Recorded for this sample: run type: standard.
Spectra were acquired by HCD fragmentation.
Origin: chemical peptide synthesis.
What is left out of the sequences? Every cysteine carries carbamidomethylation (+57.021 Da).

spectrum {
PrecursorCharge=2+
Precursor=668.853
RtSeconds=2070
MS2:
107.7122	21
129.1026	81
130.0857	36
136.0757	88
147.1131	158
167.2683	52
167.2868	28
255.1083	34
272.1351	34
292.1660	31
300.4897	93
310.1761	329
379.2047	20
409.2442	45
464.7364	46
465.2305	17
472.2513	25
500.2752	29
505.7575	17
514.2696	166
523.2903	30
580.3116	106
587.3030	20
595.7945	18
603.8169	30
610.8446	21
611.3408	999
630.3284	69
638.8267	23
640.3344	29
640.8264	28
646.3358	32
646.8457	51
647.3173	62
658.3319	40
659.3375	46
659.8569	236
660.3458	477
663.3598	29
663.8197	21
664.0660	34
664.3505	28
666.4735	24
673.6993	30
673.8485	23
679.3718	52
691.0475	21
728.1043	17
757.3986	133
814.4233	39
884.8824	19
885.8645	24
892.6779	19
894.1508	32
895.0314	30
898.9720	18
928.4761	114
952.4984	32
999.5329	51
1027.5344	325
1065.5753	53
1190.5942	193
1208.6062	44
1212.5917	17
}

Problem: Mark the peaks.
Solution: 129.1026 y1-H2O | 130.0857 y1-NH3 | 136.0757 imm Y | 147.1131 y1 | 255.1083 b2-NH3 | 272.1351 b2 | 292.1660 y2-H2O | 310.1761 y2 | 379.2047 b6++ | 409.2442 y3 | 464.7364 b8++ | 472.2513 b4 | 505.7575 b9-NH3++ | 514.2696 b9++ | 523.2903 y4 | 580.3116 y5 | 595.7945 b10++ | 611.3408 y10++ | 658.3319 b5 | 659.8569 parent-H2O++ | 660.3458 parent-NH3++ | 679.3718 y6 | 757.3986 b6 | 814.4233 b7 | 928.4761 b8 | 952.4984 y8 | 999.5329 a9 | 1027.5344 b9 | 1065.5753 y9 | 1190.5942 b10

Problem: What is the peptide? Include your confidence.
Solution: DRISWVGNVYK - near certain, 99%

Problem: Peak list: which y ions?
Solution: y1, y2, y3, y4, y5, y6, y8, y9 and y10.

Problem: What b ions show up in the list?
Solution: b2, b4, b5, b6, b7, b8, b9 and b10.

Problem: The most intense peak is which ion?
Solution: The peak at m/z 611.3408 is the ion y10++, which here means the last 10 residues (RISWVGNVYK), charge 2+.